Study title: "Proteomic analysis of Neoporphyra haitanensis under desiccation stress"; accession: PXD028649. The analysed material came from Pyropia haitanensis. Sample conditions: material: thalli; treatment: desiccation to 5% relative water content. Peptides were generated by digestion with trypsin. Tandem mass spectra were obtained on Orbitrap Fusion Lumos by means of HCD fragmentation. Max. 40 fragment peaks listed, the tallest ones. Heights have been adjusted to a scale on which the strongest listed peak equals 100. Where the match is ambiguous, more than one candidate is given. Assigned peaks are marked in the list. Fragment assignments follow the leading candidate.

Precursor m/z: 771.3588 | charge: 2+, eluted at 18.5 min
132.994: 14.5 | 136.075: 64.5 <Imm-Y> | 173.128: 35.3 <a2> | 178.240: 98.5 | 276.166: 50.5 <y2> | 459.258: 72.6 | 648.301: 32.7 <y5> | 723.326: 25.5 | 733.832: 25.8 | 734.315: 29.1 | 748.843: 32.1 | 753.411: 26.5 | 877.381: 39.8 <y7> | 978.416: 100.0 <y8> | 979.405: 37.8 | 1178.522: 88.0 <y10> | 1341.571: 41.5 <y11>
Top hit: VTYSLTNDQEDTR, probability 99%
Modifications: none
Elemental formula: C63H100N18O27
Mass error: +1.6 ppm
Matched intensity: 56%
Cleavages seen: 6 of 12
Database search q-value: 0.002
Source protein: Uncharacterized protein (I4F81_012111, A0ACC3CH98)
Protein positions: 421-433
Measured neutral mass: 1540.703 Da
Order taken from the database: V1-T2, S4-L5, N7-D8, Q9-D11, T12-R13